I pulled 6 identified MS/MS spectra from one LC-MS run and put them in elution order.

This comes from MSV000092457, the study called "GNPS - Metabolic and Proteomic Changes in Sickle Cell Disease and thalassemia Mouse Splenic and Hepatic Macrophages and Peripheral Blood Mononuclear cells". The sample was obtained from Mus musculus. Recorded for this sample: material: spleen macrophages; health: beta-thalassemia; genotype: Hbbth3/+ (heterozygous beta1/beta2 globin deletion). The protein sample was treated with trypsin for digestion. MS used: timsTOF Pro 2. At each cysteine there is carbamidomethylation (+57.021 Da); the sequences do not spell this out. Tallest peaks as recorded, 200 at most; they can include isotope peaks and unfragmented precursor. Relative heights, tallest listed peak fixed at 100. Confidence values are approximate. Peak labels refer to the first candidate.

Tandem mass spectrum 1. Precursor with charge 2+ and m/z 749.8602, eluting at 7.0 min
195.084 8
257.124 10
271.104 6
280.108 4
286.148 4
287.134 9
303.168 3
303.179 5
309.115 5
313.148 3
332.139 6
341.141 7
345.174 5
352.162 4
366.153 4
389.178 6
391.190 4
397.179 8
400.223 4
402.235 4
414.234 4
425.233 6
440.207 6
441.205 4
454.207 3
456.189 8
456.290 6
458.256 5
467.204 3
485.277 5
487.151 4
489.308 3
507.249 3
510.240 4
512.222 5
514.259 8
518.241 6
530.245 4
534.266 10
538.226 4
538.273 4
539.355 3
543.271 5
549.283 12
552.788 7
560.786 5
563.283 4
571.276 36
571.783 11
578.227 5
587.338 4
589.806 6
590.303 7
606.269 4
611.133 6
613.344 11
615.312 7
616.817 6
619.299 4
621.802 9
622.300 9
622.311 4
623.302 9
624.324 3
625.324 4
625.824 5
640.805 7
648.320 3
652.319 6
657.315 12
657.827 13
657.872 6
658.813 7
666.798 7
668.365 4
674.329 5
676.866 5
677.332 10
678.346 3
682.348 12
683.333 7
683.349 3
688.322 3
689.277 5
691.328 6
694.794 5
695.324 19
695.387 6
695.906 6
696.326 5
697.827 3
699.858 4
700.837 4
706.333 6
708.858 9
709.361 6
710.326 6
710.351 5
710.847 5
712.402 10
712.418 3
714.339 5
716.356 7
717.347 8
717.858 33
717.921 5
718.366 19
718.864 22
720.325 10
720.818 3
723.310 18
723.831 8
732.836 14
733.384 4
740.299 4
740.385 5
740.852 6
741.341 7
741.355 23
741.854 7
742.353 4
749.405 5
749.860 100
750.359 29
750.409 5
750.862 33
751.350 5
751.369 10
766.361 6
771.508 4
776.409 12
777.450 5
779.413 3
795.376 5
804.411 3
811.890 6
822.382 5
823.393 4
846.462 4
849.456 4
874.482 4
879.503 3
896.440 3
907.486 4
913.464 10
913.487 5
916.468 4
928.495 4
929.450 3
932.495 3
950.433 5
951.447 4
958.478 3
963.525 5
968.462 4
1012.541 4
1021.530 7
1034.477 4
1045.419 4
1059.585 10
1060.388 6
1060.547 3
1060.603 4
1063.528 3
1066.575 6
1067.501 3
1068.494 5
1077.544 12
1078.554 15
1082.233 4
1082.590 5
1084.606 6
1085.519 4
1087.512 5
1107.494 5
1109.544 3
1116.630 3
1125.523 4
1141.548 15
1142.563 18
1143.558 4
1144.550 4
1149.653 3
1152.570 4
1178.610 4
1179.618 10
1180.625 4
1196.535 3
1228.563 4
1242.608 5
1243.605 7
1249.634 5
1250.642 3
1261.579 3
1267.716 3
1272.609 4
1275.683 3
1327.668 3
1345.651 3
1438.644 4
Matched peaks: 749.860 -> p^2; 571.276 -> y(11)^2; 717.858 -> p-CH4SO^2; 750.862 -> p^2 iso2; 750.359 -> p^2 iso1; 741.355 -> p-NH3^2; 718.864 -> p-CH4SO^2 iso2; 695.324 -> a(9); 718.366 -> p-CH4SO^2 iso1; 723.310 -> b(9); 1078.554 -> y(11)-CH4SO iso1; 1141.548 -> y(11); 657.315 -> y(13)^2; 776.409 -> y(6); 1077.544 -> y(11)-CH4SO; 549.283 -> y(4); 613.344 -> y(5)-CH4SO; 571.783 -> y(11)^2 iso1; 751.369 -> p^2 iso3; 257.124 -> b(3); 913.464 -> y(7); 677.332 -> y(5); 534.266 -> y(10)-NH3^2; 621.802 -> y(12)^2; 287.134 -> internal NAT; 622.300 -> y(12)^2 iso1; 397.179 -> b(5)-H2O; 514.259 -> y(9)^2; 590.303 -> y(12)-CH4SO^2 iso1; 741.854 -> p-NH3^2 iso1; 341.141 -> b(4)-NH3; 1243.605 -> y(12) iso1; 740.852 -> p-H2O^2; 589.806 -> y(12)-CH4SO^2; 1242.608 -> y(12); 303.179 -> y(2); 822.382 -> b(10); 696.326 -> a(9) iso1; 714.339 -> y(14)^2; 512.222 -> internal HVQM(+15.99); 625.824 -> y(13)-CH4SO^2 iso1; 1249.634 -> y(13)-CH4SO; 950.433 -> b(11); 742.353 -> p-NH3^2 iso2; 286.148 -> y(2)-NH3; 625.324 -> y(13)-CH4SO^2; 823.393 -> b(10) iso1; 467.204 -> b(11)-NH3^2; 1250.642 -> y(13)-CH4SO iso1; 454.207 -> b(6)-H2O; 1196.535 -> b(13); 1067.501 -> y(10)-NH3; 648.320 -> y(13)-H2O^2; 896.440 -> y(7)-NH3
Top hit: ANATGGGGHVQM(+15.99)VQR - 99%

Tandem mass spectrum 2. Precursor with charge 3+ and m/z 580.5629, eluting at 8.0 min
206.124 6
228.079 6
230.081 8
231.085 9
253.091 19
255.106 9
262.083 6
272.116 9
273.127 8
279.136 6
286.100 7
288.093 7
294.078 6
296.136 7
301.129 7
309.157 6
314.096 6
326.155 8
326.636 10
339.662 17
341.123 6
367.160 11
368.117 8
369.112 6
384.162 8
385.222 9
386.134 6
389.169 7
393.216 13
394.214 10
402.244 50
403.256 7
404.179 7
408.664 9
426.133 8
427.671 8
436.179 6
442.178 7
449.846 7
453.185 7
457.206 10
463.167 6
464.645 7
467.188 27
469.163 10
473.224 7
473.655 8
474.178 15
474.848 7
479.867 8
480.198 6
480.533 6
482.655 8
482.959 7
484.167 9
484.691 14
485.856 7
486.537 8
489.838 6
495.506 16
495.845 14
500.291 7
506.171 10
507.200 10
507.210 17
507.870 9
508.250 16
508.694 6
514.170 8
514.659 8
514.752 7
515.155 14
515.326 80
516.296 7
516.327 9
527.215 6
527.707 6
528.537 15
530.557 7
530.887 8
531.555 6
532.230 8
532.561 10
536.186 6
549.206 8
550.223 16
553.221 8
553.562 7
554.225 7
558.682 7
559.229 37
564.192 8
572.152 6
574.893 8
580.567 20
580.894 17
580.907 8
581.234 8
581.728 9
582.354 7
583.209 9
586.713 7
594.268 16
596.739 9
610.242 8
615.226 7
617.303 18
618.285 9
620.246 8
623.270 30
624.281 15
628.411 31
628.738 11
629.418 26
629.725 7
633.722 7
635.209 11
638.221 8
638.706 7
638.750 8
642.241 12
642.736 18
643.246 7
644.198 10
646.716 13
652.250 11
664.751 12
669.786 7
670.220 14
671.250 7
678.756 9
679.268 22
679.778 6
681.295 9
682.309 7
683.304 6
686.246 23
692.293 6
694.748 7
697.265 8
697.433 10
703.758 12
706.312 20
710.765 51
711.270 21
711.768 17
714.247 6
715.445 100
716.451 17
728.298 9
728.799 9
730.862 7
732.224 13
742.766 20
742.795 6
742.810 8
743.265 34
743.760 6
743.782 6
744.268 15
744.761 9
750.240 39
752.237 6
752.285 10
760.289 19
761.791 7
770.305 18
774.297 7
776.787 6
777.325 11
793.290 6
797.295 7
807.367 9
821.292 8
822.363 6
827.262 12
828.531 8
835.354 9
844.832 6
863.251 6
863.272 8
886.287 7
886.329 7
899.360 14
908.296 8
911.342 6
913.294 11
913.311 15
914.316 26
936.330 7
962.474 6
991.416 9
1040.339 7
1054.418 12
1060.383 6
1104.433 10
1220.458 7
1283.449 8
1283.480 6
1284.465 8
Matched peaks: 710.765 -> y(11)-CH4SO^2; 559.229 -> p-CH4SO^3; 743.265 -> y(11)^2 iso1; 623.270 -> b(6); 711.270 -> y(11)-CH4SO^2 iso1; 580.567 -> p^3; 742.766 -> y(11)^2; 706.312 -> b(7)-CH4SO; 770.305 -> b(7); 617.303 -> y(5)-CH4SO; 711.768 -> y(11)-CH4SO^2 iso2; 594.268 -> y(4); 508.250 -> b(5); 528.537 -> y(12)^3; 899.360 -> b(8); 393.216 -> b(4); 642.241 -> b(11)^2; 457.206 -> y(3); 835.354 -> b(8)-CH4SO; 681.295 -> y(5); 574.893 -> p-NH3^3; 797.295 -> b(13)^2; 1283.480 -> b(11); 743.760 -> y(11)^2 iso2
Top hit: GVVHDDM(+15.99)ECSHYM(+15.99)K - 90%
Further peaks fit a co-eluting peptide: M(+15.99)PCTEDYLSLILNR (3+), giving 402.244 -> y(3); 506.171 -> b(4); 515.326 -> y(4); 628.411 -> y(5); 715.445 -> y(6); 750.240 -> b(6); 828.531 -> y(7)

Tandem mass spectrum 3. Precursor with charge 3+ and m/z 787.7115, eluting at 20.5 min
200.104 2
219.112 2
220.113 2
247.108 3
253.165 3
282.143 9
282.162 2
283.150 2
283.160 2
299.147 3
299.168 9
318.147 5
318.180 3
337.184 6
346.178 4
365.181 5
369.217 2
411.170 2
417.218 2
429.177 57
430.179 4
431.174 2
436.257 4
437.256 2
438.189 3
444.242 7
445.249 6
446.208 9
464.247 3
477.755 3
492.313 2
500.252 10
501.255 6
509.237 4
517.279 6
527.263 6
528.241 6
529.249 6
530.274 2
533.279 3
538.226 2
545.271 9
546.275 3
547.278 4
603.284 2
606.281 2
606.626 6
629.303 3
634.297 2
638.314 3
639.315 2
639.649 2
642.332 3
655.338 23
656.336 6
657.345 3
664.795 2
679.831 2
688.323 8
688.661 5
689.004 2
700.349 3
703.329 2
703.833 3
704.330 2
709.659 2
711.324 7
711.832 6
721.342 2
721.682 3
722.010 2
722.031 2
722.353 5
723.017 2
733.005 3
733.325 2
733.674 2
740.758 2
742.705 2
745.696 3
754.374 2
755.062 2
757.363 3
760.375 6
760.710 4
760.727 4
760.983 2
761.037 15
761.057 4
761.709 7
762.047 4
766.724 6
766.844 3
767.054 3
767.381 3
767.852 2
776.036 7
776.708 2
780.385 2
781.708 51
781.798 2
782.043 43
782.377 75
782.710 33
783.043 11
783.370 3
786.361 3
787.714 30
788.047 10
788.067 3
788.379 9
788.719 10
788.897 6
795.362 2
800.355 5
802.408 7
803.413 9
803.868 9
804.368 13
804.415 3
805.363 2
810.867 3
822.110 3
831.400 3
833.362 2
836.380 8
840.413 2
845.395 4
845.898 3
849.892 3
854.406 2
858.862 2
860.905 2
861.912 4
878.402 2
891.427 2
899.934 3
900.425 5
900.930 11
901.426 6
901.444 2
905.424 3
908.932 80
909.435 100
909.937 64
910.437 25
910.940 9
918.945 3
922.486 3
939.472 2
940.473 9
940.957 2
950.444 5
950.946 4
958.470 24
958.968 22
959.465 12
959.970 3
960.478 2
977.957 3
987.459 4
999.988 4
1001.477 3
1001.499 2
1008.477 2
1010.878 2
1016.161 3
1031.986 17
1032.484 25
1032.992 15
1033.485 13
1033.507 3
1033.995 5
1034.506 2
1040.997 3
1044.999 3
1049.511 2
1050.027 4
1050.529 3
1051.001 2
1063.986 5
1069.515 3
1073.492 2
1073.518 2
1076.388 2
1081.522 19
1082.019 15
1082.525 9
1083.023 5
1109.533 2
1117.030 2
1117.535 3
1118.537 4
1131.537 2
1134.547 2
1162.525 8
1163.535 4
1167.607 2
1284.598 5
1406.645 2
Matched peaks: 909.435 -> y(16)^2 iso1; 908.932 -> y(16)^2; 782.377 -> p-H2O^3 iso2; 909.937 -> y(16)^2 iso2; 429.177 -> b(4)-NH3; 781.708 -> p-H2O^3; 782.043 -> p-H2O^3 iso1; 782.710 -> p-H2O^3 iso3; 787.714 -> p^3; 910.437 -> y(16)^2 iso3; 1032.484 -> y(18)^2 iso1; 958.470 -> y(17)^2; 655.338 -> y(6); 958.968 -> y(17)^2 iso1; 1081.522 -> y(19)^2; 1031.986 -> y(18)^2; 1082.019 -> y(19)^2 iso1; 1032.992 -> y(18)^2 iso2; 1033.485 -> y(18)^2 iso3; 804.368 -> y(14)^2 iso1; 959.465 -> y(17)^2 iso2; 900.930 -> y(16)-NH3^2 iso1; 788.047 -> p^3 iso1; 788.719 -> p^3 iso3; 299.168 -> b(3); 282.143 -> b(3)-NH3; 803.868 -> y(14)^2; 940.473 -> b(9); 1082.525 -> y(19)^2 iso2; 545.271 -> b(5); 446.208 -> b(4); 788.379 -> p^3 iso2; 688.323 -> y(18)^3; 444.242 -> y(4); 802.408 -> y(7); 711.324 -> y(12)^2; 711.832 -> y(12)^2 iso1; 527.263 -> b(5)-H2O; 528.241 -> b(5)-NH3; 517.279 -> a(5); 901.426 -> y(16)-NH3^2 iso2; 656.336 -> y(6) iso1; 318.147 -> internal AVM(+15.99); 1284.598 -> y(11); 900.425 -> y(16)-NH3^2; 1063.986 -> b(19)-NH3^2; 1083.023 -> y(19)^2 iso3; 950.444 -> b(17)-H2O^2; 688.661 -> y(18)^3 iso1; 999.988 -> y(18)-CH4SO^2; 430.179 -> b(4)-NH3 iso1; 346.178 -> internal VM(+15.99)V; 950.946 -> b(17)-H2O^2 iso1; 509.237 -> internal PNPEA; 845.395 -> b(15)-NH3^2; 247.108 -> internal VM(+15.99); 546.275 -> b(5) iso1; 899.934 -> y(16)-H2O^2; 959.970 -> y(17)^2 iso3; 1117.535 -> y(20)^2 iso1; 657.345 -> y(6) iso2; 766.844 -> y(13)-NH3^2; 922.486 -> b(9)-H2O; 638.314 -> y(6)-NH3; 533.279 -> internal PLGQH; 845.898 -> b(15)-NH3^2 iso1; 642.332 -> b(6); 703.833 -> b(13)-NH3^2 iso1; 703.329 -> b(13)-NH3^2; 417.218 -> internal AVM(+15.99)V; 939.472 -> y(8); 200.104 -> b(2); 639.315 -> y(6)-NH3 iso1; 530.274 -> b(10)-H2O^2; 795.362 -> y(14)-NH3^2; 1117.030 -> y(20)^2; 704.330 -> b(13)-NH3^2 iso2
Top hit: QAVM(+15.99)VPLGQHSEEHFPNPEAK - 99%

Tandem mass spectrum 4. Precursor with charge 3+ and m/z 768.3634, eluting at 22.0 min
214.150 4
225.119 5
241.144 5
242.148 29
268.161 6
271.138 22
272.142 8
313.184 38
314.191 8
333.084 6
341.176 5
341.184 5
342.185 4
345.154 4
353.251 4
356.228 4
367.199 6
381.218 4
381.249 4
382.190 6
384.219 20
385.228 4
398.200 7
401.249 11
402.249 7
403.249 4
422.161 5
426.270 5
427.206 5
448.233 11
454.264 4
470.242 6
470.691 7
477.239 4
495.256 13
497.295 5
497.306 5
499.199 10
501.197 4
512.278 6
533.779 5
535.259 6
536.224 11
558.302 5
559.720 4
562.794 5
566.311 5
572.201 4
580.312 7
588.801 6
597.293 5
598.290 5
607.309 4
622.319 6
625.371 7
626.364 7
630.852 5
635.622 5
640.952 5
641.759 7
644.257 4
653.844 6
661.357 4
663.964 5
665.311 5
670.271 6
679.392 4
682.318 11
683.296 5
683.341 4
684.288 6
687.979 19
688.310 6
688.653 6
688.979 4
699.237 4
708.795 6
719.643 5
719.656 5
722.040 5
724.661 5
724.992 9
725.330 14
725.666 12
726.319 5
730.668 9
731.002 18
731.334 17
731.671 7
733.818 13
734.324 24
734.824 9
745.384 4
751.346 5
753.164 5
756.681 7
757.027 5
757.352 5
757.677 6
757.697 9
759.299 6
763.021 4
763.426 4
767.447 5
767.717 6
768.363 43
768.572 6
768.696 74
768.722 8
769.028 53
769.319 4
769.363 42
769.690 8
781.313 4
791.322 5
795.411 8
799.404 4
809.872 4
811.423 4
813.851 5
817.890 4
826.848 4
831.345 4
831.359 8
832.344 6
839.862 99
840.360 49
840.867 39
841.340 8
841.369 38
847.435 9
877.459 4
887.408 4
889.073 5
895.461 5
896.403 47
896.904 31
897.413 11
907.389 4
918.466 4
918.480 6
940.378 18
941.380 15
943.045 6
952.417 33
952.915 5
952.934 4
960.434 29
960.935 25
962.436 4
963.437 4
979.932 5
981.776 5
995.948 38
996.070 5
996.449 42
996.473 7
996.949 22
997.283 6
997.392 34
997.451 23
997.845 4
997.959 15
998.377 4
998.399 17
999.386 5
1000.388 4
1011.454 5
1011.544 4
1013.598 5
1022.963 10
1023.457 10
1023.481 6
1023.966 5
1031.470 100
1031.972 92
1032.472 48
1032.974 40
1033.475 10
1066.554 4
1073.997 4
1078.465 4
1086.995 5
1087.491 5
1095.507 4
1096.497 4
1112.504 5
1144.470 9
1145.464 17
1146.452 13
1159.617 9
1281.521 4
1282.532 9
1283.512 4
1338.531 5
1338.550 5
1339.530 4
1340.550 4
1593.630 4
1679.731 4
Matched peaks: 1031.470 -> y(18)^2; 839.862 -> y(14)^2; 1031.972 -> y(18)^2 iso1; 768.696 -> p^3 iso1; 769.028 -> p^3 iso2; 840.360 -> y(14)^2 iso1; 1032.472 -> y(18)^2 iso2; 896.403 -> y(15)^2; 768.363 -> p^3; 769.363 -> p^3 iso3; 996.449 -> y(17)^2 iso1; 1032.974 -> y(18)^2 iso3; 840.867 -> y(14)^2 iso2; 995.948 -> y(17)^2; 841.369 -> y(14)^2 iso3; 313.184 -> b(3); 997.392 -> y(8); 896.904 -> y(15)^2 iso1; 242.148 -> b(2); 960.434 -> y(16)^2; 960.935 -> y(16)^2 iso1; 734.324 -> y(12)^2 iso1; 997.451 -> y(17)^2 iso3; 271.138 -> internal QAA; 996.949 -> y(17)^2 iso2; 384.219 -> b(4); 687.979 -> y(18)^3; 731.002 -> y(19)^3 iso1; 940.378 -> y(7); 731.334 -> y(19)^3 iso2; 941.380 -> y(7) iso1; 733.818 -> y(12)^2; 495.256 -> b(5)-NH3; 536.224 -> y(4); 897.413 -> y(15)^2 iso2; 1022.963 -> y(18)-NH3^2; 499.199 -> y(8)^2; 1023.457 -> y(18)-NH3^2 iso1; 1144.470 -> y(9); 730.668 -> y(19)^3; 734.824 -> y(12)^2 iso2; 1159.617 -> b(11); 272.142 -> internal QAA iso1; 314.191 -> b(3) iso1; 831.359 -> y(14)-NH3^2; 398.200 -> internal PDKG; 470.691 -> y(7)^2; 731.671 -> y(19)^3 iso3; 580.312 -> b(11)^2; 625.371 -> b(6); 535.259 -> internal PDKGH; 653.844 -> b(12)^2; 688.310 -> y(18)^3 iso1; 512.278 -> b(5); 367.199 -> b(4)-NH3; 422.161 -> y(6)^2; 1023.966 -> y(18)-NH3^2 iso2; 1338.531 -> y(11); 1087.491 -> y(19)-NH3^2 iso1; 225.119 -> b(2)-NH3; 1086.995 -> y(19)-NH3^2; 683.296 -> y(5); 791.322 -> y(13)^2; 1281.521 -> y(10); 356.228 -> a(4); 214.150 -> a(2); 1339.530 -> y(11) iso1; 887.408 -> y(15)-H2O^2; 1095.507 -> y(19)^2; 454.264 -> internal LPDK
Top hit: LQAAQLPDKGHFGPCFSCNR - 99%

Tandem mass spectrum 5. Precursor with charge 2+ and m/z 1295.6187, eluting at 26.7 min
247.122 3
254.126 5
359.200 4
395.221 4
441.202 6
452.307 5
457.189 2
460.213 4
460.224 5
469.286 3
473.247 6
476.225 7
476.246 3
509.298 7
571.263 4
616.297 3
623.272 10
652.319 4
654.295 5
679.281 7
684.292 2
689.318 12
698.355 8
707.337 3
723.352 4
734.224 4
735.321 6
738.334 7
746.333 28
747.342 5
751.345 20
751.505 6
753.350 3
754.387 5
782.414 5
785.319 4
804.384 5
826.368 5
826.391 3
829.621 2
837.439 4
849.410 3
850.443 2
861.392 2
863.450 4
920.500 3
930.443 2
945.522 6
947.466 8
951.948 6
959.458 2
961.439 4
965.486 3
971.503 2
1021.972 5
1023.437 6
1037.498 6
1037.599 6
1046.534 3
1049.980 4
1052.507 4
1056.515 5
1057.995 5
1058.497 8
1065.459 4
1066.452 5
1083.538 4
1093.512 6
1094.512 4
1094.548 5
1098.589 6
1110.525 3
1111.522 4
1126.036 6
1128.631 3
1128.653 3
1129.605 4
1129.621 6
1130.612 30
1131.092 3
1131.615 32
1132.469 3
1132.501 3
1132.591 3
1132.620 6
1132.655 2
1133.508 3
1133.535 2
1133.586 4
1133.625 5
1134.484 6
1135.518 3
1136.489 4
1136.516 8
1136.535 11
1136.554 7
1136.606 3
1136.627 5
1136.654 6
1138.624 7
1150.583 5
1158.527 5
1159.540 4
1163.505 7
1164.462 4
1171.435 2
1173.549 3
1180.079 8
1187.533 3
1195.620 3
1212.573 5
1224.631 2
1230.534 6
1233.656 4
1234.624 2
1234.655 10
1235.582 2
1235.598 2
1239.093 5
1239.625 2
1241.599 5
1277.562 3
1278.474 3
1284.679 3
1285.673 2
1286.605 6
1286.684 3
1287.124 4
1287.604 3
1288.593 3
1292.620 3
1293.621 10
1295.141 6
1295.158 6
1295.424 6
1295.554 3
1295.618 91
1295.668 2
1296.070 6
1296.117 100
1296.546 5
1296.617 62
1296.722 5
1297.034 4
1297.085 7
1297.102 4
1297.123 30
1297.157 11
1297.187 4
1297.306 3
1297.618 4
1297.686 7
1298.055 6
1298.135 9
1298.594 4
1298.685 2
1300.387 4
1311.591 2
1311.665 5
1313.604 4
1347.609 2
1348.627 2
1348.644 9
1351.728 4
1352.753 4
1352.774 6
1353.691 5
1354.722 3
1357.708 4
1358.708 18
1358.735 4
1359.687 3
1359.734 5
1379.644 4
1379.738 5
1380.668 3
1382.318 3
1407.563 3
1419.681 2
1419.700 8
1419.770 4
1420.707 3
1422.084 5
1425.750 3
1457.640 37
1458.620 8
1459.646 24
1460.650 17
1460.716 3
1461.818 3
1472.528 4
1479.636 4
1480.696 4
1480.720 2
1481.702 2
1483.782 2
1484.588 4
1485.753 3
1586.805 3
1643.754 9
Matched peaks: 1296.117 -> p^2 iso1; 1295.618 -> p^2; 1296.617 -> p^2 iso2; 746.333 -> y(7); 751.345 -> b(6); 689.318 -> y(6); 1643.754 -> y(15); 947.466 -> b(8); 1058.497 -> y(19)^2 iso1; 1286.605 -> p-H2O^2; 1093.512 -> y(20)^2; 473.247 -> y(4); 747.342 -> y(7) iso1; 1057.995 -> y(19)^2; 1239.093 -> y(22)^2; 359.200 -> y(3); 1287.124 -> p-NH3^2; 723.352 -> a(6); 1379.644 -> y(13); 1298.594 -> b(11); 1480.696 -> y(14); 1046.534 -> b(9)-CH4SO; 1292.620 -> y(12); 476.246 -> b(4); 1110.525 -> b(9); 959.458 -> y(9); 1481.702 -> y(14) iso1; 930.443 -> b(8)-NH3; 1235.598 -> y(11)
Top hit: LYQAM(+15.99)QPVYTSGIYNVGSENPSR - 90%

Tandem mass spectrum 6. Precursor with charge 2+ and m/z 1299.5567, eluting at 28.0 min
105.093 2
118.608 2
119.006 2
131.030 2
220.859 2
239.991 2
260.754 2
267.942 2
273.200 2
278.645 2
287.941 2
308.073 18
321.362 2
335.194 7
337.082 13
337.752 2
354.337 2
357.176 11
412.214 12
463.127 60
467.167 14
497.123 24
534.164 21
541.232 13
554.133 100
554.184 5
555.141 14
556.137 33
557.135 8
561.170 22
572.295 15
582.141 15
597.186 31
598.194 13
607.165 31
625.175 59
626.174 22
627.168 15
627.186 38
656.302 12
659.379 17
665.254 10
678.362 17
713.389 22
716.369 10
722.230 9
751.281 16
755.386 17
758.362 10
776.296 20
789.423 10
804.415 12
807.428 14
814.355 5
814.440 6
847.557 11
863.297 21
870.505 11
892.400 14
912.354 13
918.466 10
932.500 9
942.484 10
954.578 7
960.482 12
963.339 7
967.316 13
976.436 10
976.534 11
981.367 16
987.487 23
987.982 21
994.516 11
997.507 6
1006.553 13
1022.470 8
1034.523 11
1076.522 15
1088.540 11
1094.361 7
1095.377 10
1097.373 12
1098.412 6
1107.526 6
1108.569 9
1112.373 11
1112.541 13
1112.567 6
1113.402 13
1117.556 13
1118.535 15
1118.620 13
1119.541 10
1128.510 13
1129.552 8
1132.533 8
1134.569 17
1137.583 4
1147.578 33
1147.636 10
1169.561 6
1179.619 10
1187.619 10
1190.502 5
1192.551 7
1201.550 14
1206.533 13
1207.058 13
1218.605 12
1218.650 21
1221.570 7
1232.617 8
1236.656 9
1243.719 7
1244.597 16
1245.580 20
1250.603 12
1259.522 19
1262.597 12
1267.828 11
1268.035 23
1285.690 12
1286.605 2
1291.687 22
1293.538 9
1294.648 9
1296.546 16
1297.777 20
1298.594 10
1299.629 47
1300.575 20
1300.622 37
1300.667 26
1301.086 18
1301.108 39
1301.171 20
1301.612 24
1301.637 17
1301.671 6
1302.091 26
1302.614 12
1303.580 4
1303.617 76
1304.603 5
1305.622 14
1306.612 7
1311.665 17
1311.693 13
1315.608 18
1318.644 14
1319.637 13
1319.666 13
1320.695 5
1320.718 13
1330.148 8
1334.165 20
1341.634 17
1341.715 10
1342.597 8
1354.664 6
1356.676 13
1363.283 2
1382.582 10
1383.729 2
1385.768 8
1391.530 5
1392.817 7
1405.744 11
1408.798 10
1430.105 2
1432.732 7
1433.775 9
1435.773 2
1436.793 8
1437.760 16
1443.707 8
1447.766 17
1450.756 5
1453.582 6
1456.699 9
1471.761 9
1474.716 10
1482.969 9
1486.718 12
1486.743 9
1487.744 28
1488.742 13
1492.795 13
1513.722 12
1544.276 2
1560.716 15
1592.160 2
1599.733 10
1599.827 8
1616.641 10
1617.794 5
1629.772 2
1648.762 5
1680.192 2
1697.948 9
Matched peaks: 554.133 -> b(4); 625.175 -> b(5); 607.165 -> b(5)-H2O; 497.123 -> b(3); 987.487 -> y(19)^2; 626.174 -> b(5) iso1; 987.982 -> y(19)^2 iso1; 659.379 -> y(6); 981.367 -> b(9); 1318.644 -> y(12); 555.141 -> b(4) iso1; 1319.637 -> y(12) iso1; 337.082 -> b(2); 1486.718 -> y(14); 1112.373 -> b(10); 1599.733 -> y(15)-H2O; 722.230 -> b(6); 1129.552 -> y(10)-NH3; 963.339 -> b(9)-H2O; 1094.361 -> b(10)-H2O; 1617.794 -> y(15)
Top hit: (+42.01)-M(+15.99)M(+15.99)CGAPSATMPATAETQEVADQVK - 90%